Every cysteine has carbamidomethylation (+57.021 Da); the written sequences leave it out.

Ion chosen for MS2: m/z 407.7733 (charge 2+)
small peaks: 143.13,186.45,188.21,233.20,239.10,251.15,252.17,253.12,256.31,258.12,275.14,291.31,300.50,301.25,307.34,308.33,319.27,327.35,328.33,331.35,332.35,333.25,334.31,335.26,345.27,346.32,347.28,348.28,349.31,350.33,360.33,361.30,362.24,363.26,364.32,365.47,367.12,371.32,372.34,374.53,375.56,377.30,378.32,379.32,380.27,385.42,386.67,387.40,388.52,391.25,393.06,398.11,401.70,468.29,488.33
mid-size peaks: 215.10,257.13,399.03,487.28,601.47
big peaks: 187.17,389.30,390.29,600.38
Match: TLLLNIK [about even, 60%]
Peak identities:
- y5, 600.38
- a2, 187.17
- b2, 215.10
- y5 isotope, 601.47
- precursor-H2O^2+, 399.03
- y4, 487.28
- b3, 328.33
- y4 isotope, 488.33

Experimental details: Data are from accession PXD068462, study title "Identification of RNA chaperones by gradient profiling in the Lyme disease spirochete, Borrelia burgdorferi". The sample originates from Borreliella burgdorferi. Cell lysate separated on 10-40% glycerol gradient into 20 fractions; filter-aided SDS/urea digestion with trypsin, C18 desalting; nanoAcquity BEH C18 nanoLC, LTQ Orbitrap Velos, top-10 data-dependent CID, label-free. The peptides come from proteins digested with trypsin. Measured on LTQ Orbitrap Velos (CID). Fragment m/z values are accurate only to about 0.5.